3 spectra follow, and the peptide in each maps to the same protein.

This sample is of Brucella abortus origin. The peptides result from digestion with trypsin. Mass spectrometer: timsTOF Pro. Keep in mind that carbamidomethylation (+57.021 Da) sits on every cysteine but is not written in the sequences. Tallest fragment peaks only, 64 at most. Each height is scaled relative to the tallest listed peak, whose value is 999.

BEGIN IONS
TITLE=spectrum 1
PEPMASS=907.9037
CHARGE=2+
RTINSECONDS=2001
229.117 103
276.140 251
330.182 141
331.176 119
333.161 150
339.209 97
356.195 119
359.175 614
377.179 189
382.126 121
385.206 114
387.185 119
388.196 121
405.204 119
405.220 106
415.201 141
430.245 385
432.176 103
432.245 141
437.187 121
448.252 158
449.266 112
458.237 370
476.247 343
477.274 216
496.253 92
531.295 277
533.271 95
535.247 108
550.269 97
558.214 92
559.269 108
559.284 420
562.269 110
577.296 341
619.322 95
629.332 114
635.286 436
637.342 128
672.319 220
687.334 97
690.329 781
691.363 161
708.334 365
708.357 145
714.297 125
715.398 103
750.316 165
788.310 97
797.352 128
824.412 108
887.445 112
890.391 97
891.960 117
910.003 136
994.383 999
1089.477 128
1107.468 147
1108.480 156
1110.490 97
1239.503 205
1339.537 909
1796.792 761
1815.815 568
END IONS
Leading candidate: FGATVTMIDEDTEEEK [near certain]
Identified fragments:
* 229.117 = internal-ID
* 276.140 = b(3)
* 359.175 = b(4)-18
* 377.179 = b(4)
* 387.185 = y(3)-18
* 405.204 = y(3)
* 448.252 = a(5)
* 458.237 = b(5)-18
* 476.247 = b(5)
* 559.284 = b(6)-18
* 577.296 = b(6)
* 635.286 = y(5)
* 690.329 = b(7)-18
* 708.334 = b(7)
* 750.316 = y(6)
* 797.352 = y(14)-17(2+)
* 994.383 = y(8)
* 1089.477 = y(9)-18
* 1107.468 = y(9)
* 1108.480 = y(9)+i
* 1339.537 = y(11)

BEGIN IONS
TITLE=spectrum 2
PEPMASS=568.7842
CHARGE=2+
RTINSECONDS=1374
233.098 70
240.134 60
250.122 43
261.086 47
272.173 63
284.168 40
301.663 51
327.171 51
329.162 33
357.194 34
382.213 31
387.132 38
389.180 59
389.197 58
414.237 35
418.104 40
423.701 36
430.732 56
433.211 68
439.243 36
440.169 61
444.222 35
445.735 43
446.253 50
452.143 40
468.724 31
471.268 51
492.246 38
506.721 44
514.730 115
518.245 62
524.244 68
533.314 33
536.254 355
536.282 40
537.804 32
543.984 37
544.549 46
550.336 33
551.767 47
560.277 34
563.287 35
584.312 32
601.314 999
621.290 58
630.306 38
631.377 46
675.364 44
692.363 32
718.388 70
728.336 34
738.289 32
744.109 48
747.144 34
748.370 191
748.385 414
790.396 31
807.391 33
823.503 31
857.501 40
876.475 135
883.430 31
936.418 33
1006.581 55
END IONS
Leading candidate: MEKFPMTPR [near certain]
Identified fragments:
* 233.098 = a(2)
* 261.086 = b(2)
* 272.173 = y(2)
* 389.180 = b(3)
* 518.245 = b(4)-18
* 536.254 = b(4)
* 560.277 = parent-17(2+)
* 601.314 = y(5)
* 748.385 = y(6)
* 876.475 = y(7)

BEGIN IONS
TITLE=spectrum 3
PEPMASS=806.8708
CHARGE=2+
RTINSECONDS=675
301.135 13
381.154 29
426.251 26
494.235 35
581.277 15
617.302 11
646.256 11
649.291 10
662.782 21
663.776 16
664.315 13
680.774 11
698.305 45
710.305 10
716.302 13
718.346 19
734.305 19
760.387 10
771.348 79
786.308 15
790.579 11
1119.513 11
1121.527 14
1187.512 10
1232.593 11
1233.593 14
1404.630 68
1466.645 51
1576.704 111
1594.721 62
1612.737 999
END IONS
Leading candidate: AHGDLSENAEYHAAK [near certain]
Identified fragments:
* 381.154 = b(4)
* 426.251 = y(4)
* 494.235 = b(5)
* 581.277 = b(6)
* 662.782 = b(12)(2+)
* 698.305 = b(13)(2+)
* 710.305 = b(7)
* 718.346 = y(6)
* 771.348 = y(14)(2+)
* 1119.513 = y(10)
* 1187.512 = b(11)
* 1232.593 = y(11)
* 1233.593 = y(11)+i
* 1404.630 = y(13)
* 1466.645 = b(14)
* 1612.737 = parent

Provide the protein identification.
Transcription elongation factor GreA (greA, Q57C09).

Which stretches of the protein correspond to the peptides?
MEKFPMTPR (1-9), AHGDLSENAEYHAAK (38-52), FGATVTMIDEDTEEEK (87-102).

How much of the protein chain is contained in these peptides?
That is 40 of 157 residues, so 25%.